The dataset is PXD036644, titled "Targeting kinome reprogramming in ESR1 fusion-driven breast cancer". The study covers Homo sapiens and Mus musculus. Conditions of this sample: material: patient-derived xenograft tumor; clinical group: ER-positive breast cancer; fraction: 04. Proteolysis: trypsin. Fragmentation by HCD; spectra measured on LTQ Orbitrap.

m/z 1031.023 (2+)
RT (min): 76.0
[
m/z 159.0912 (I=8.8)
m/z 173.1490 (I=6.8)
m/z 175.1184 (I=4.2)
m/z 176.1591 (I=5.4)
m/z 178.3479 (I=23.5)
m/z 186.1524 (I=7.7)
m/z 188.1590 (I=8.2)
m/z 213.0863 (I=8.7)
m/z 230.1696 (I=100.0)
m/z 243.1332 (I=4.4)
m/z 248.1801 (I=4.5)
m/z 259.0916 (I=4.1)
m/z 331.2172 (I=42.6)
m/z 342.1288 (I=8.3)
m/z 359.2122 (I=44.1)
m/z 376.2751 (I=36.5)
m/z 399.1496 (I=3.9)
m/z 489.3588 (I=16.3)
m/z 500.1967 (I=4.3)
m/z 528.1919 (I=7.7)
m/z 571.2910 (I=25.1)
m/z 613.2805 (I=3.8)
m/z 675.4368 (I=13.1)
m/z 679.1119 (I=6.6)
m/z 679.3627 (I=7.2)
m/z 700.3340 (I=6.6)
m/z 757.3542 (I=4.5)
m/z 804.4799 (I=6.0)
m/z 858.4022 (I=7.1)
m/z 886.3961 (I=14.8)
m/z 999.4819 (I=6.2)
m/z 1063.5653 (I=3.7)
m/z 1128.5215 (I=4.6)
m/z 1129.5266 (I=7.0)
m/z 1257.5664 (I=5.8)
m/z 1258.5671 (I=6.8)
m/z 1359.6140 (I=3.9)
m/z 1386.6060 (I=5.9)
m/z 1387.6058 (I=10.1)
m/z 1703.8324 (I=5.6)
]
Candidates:
* (tmt)-EPDEGELEEEWLK(tmt) (high)
Mods: a TMT 6/10/11-plex tag on the N-terminus and a TMT 6/10/11-plex tag on K13 | Molecular formula: C86[13C]8H143N17[15N]2O32 | Calculated mass: 2060.0356 Da | Explained intensity: 78% | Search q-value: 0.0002
Explained peaks: imm W at 159.09, internal-PD at 213.09, whole tag at 230.17, internal-EL at 243.13, internal-EE at 259.09, a1 at 331.22, internal-PDE at 342.13, b1 at 359.21, y1 at 376.28, internal-PDEG at 399.15, y2 at 489.36, internal-PDEGE at 528.19, b3 at 571.29, y3 at 675.44, b4 at 700.33, b5 at 757.35, y4 at 804.48, a6 at 858.40, b6 at 886.40, b7 at 999.48, b8 at 1128.52, b9 at 1257.57, b9 isotope at 1258.57, b10 at 1386.61